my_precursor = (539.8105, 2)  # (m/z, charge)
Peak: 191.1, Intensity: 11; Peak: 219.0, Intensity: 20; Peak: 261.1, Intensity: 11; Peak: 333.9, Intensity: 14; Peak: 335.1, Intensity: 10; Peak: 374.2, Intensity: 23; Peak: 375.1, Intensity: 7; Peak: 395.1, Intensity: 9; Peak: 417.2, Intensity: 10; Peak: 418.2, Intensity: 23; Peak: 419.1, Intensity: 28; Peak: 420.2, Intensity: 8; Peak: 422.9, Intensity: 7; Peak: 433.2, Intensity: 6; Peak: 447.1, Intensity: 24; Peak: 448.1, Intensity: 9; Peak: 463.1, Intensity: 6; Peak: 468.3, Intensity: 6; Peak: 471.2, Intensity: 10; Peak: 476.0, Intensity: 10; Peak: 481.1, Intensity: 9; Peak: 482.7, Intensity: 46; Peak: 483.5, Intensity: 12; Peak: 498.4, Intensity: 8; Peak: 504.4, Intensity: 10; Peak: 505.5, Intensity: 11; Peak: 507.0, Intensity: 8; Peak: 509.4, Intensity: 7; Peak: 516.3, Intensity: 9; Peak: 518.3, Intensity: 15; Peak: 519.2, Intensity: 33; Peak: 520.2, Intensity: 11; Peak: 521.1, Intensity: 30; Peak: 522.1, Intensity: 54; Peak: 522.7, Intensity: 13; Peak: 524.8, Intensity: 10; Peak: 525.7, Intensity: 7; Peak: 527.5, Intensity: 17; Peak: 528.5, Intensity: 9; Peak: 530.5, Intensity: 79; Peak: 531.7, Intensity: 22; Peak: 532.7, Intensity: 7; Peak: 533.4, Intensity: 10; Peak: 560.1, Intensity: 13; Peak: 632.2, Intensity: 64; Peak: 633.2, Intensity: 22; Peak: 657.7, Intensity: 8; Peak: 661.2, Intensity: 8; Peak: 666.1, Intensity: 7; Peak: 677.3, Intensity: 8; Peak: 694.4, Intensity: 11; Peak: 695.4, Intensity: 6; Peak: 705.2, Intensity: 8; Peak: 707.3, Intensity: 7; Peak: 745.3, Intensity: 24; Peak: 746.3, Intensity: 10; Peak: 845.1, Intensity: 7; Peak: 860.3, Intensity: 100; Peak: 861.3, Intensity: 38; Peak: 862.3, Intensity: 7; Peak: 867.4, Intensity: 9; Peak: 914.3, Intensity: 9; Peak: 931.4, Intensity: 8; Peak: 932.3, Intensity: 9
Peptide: FADIITALSK
Match confidence: 99%
Runners-up: n/a
PTMs: none
Formula: C50H83N11O15
Calculated mass: 1077.6070 Da
Precursor mass error: -0.5 ppm
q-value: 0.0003
Neutral mass: 1077.606 Da
Residues whose order the peaks leave open: A7-S9
Ions assigned: 860.3 is y8; 530.5 is prec-H2O²⁺; 632.2 is y6; 861.3 is y8 M+1; 519.2 is y5; 419.1 is a4; 447.1 is b4; 745.3 is y7; 418.2 is y4; 633.2 is y6 M+1; 219.0 is b2; 333.9 is b3; 560.1 is b5; 520.2 is y5 M+1; 746.3 is y7 M+1; 448.1 is b4 M+1; 914.3 is b9-H2O or y9-NH3; 932.3 is b9; 931.4 is y9; 661.2 is b6

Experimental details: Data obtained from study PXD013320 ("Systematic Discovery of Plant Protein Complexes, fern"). The sample was obtained from Ceratopteris richardii. Sample details: run type: fraction series; material: frond extract; extract: native extract, size exclusion chromatography. The protease here was trypsin. Mass spectrometer: Orbitrap Fusion. Fragment masses are of low resolution, good to about 0.5 m/z.